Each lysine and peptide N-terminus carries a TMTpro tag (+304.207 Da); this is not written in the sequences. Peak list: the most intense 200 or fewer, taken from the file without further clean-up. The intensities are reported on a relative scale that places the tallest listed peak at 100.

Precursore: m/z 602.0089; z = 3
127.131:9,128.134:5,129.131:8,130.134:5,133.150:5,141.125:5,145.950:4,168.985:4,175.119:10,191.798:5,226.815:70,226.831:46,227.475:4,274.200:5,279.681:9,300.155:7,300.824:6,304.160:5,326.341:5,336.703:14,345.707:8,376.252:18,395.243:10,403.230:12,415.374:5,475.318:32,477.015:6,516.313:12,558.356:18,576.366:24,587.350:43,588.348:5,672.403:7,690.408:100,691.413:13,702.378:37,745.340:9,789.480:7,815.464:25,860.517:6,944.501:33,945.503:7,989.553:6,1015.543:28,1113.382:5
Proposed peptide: AVTNVAELN[+0.9840]ALVER
How sure: 0.99
Mods: deamidation on N9 | Elemental formula: C72[13C]7H135N19[15N]2O26 | Theoretical neutral mass: 1803.0063 Da | Precursor mass error: -0.8 ppm | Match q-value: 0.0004 | Neutral mass: 1803.005 Da | Residues whose order the peaks leave open: none
Ion assignments:
127.13  reporter ion
128.13  reporter ion
129.13  reporter ion
130.13  reporter ion
133.15  reporter ion
175.12  y1
300.16  int VAE
304.16  y2
376.25  b1
403.23  y3
475.32  b2
516.31  y4
558.36  b3-18
576.37  b3
587.35  y5
588.35  y5 iso1
672.40  b4-18
690.41  b4
691.41  b4 iso1
702.38  y6
789.48  b5
815.46  y7
860.52  b6
944.50  y8
945.50  y8 iso1
989.55  b7
1015.54  y9

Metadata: The digestion used trypsin. Data were collected on Orbitrap Fusion Lumos.